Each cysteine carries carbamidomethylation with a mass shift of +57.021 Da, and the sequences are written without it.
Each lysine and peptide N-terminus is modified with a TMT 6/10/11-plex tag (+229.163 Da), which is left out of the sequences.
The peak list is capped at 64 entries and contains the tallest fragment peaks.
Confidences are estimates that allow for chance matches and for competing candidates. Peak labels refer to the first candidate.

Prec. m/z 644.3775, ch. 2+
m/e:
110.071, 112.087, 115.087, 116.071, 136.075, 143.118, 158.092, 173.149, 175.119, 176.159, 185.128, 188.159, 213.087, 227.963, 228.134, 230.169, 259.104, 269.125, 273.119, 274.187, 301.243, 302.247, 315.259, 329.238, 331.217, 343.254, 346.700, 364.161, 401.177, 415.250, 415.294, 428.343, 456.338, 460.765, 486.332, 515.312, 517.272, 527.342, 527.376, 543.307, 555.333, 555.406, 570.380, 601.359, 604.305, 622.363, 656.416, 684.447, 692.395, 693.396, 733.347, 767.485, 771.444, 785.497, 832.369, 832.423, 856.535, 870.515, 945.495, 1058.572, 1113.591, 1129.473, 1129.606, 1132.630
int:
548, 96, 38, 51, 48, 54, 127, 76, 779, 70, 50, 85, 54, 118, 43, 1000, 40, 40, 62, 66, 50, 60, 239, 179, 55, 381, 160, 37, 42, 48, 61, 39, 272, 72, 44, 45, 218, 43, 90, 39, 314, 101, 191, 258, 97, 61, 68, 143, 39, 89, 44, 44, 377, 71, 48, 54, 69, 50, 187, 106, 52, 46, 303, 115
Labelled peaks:
| m/z | ion |
|---|---|
| 175.119 | y1 |
| 604.305 | y5 |
| 733.347 | y6 |
| 832.423 | y7 |
| 945.495 | y8 |
| 343.254 | b1 |
| 456.338 | b2 |
| 555.406 | b3 |
| 684.447 | b4 |
| 785.497 | b5 |
| 856.535 | b6 |
| 158.092 | y1-NH3 |
| 767.485 | b5-H2O |
| 315.259 | a1 |
| 428.343 | a2 |
| 112.087 | immonium R-NH3 |
| 230.169 | tag ion |
Suggested sequence: ILVETAQER [99%]
Molecular formula: C53[13C]4H99N14[15N]O18; Calculated monoisotopic mass: 1286.7397 Da; Precursor error: +0.6 ppm; Explained intensity: 44%; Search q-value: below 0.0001

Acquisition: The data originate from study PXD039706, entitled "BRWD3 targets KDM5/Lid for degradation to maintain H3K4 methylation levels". Organism: Drosophila melanogaster. The sample: material: embryos; time: 18-24 h after egg laying; extract: anti-HA immunoprecipitation; mixed conditions: BRWD3-HA IP and Oregon-R control IP, 3 replicates each. Proteolysis: trypsin. Data were collected with HCD fragmentation on Orbitrap Fusion.